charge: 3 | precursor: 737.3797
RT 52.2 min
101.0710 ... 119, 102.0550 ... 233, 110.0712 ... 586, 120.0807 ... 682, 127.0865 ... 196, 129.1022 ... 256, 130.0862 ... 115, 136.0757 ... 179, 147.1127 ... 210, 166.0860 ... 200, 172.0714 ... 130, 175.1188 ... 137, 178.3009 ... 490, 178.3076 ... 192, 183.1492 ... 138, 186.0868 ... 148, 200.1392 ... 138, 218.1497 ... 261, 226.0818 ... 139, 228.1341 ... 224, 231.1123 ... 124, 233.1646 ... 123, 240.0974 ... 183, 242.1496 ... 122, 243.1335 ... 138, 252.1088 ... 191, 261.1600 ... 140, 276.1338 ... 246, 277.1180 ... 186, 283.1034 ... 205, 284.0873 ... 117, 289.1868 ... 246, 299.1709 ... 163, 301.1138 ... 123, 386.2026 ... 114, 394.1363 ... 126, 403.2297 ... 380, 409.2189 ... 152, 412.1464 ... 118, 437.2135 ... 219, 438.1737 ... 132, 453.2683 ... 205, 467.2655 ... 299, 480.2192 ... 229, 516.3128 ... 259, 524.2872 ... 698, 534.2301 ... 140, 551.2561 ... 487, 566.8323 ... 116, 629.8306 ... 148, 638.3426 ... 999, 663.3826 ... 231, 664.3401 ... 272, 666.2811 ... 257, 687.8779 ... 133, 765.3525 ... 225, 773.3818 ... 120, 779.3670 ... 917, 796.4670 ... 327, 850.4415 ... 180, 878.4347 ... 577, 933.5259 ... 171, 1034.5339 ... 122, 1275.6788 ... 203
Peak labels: 101.0710 (Q immonium) | 102.0550 (E immonium) | 110.0712 (H immonium) | 120.0807 (F immonium) | 166.0860 (y1) | 242.1496 (b2) | 276.1338 (y2-H2O) | 277.1180 (y2-NH3) | 283.1034 (internal EGN-H2O) | 301.1138 (internal EGN) | 437.2135 (internal LGEH) | 438.1737 (internal GEHN) | 467.2655 (b8^2) | 480.2192 (internal HNID) | 524.2872 (b9^2) | 629.8306 (b11-NH3^2) | 638.3426 (b11^2) | 687.8779 (b12^2) | 796.4670 (b7) | 933.5259 (b8) | 1275.6788 (b11)
What it could be:
#1 IQVRLGEHNIDVLEGNEQF, probability 90%
Theoretical neutral mass: 2209.1127 Da; Mass error: +2.0 ppm; Intensity explained: 40%; Protein match: Trypsin (P00761); Taxon: Sus scrofa; Order taken from the database: I1-Q2, V3-E7, I10-D11, L13-Q18

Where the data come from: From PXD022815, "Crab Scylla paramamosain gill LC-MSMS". Sample organism: Scylla paramamosain. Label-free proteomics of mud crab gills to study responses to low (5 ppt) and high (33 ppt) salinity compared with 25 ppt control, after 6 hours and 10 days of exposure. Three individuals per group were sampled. The protease used was trypsin. Tandem mass spectra were obtained on Orbitrap Fusion Lumos by means of HCD fragmentation.